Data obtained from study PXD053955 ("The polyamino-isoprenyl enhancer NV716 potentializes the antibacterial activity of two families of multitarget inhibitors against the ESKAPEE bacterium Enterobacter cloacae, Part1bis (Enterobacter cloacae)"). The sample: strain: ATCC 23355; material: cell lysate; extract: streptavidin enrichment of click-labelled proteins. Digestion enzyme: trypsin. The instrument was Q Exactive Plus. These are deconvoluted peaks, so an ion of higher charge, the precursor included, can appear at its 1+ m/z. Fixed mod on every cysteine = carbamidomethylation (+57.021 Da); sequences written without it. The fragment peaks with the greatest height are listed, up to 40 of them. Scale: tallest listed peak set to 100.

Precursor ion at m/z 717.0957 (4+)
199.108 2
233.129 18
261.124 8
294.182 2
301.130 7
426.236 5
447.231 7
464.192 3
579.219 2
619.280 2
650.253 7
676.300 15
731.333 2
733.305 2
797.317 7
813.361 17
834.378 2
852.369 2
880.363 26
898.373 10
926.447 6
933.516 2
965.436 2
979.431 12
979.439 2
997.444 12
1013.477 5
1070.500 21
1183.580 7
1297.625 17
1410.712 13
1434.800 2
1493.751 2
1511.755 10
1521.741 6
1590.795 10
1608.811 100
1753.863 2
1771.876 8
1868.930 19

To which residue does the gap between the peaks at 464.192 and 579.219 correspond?
The difference is 115.027, which corresponds to aspartate (D), residue mass 115.027.

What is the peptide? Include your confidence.
YHYDAFTVPYPTLNLGSLHGGDASNR
How sure: confident, 99%

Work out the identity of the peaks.
internal-PT = 199.108, internal-PY-CO = 233.129, internal-PY = 261.124, b2 = 301.130, internal-PTLN = 426.236, y4 = 447.231, b3 = 464.192, b4 = 579.219, y6 = 619.280, b5 = 650.253, y7 = 676.300, b6 = 797.317, y8 = 813.361, b7-H2O = 880.363, b7 = 898.373, y9 = 926.447, b8-H2O = 979.431, b8 = 997.444, y10 = 1013.477, y11 = 1070.500, y12 = 1183.580, y13 = 1297.625, y14 = 1410.712, y15-H2O = 1493.751, y15 = 1511.755, y16-H2O = 1590.795, y16 = 1608.811, y17-H2O = 1753.863, y17 = 1771.876, y18 = 1868.930

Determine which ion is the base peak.
What appears at m/z 1608.811 is y16, namely the last 16 residues (PTLNLGSLHGGDASNR), charge 1+.